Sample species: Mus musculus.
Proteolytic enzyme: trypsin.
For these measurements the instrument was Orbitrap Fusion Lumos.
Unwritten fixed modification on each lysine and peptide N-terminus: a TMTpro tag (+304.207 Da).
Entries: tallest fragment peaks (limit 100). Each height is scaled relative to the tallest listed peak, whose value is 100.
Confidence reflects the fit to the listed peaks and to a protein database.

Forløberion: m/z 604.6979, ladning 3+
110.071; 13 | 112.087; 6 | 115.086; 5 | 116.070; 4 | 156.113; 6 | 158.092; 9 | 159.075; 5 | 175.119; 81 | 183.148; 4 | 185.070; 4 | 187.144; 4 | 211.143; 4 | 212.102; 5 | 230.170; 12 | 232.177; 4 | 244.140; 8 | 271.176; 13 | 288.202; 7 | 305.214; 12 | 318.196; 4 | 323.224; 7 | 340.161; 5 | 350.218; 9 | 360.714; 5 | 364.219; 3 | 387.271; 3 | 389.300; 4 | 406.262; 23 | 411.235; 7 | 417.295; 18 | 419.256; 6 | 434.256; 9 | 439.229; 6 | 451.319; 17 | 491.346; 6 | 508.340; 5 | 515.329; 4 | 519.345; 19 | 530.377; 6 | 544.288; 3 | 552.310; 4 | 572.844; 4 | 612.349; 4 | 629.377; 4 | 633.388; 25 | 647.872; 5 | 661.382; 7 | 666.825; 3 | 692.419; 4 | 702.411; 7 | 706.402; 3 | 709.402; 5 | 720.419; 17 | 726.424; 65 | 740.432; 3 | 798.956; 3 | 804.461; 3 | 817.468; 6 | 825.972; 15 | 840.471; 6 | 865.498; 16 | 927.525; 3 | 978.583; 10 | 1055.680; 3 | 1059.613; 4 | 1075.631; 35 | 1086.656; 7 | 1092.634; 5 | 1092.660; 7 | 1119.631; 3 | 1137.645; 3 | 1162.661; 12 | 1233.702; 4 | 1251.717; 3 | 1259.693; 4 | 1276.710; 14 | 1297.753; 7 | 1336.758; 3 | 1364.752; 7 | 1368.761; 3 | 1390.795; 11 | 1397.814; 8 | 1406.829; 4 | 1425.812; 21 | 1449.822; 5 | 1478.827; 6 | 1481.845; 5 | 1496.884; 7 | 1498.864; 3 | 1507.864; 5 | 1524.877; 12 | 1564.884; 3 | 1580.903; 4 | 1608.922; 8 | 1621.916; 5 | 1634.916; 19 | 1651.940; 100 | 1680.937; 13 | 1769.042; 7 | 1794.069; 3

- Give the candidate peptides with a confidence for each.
  - TINSPLRPNQVIR: 0.99

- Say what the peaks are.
  imm. R-NH3: 112.087
y1-NH3: 158.092
y1: 175.119
internal-PL-CO: 183.148
internal-PL: 211.143
internal-PN: 212.102
y2-NH3: 271.176
y2: 288.202
intact tag: 305.214
internal-PNQ: 340.161
y3: 387.271
b1: 406.262
internal-PNQV: 439.229
a2: 491.346
y4: 515.329
b2: 519.345
internal-PNQVI: 552.310
y5-NH3: 612.349
y5: 629.377
b3: 633.388
b4-H2O: 702.411
internal-PLRPNQ: 706.402
y6-NH3: 709.402
b4: 720.419
y6: 726.424
b5: 817.468
y7-NH3: 865.498
y8-NH3: 978.583
y9-NH3: 1075.631
b7: 1086.656
y9: 1092.660
y10-NH3: 1162.661
y11-NH3: 1276.710
b9: 1297.753
a10: 1397.814
y12: 1406.829
b10: 1425.812
a11: 1496.884
b11-NH3: 1507.864
b11: 1524.877

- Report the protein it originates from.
  Complement C1q subcomponent subunit B (C1qb, P14106), residues 127 to 139; number of other genes with the same peptide: 1.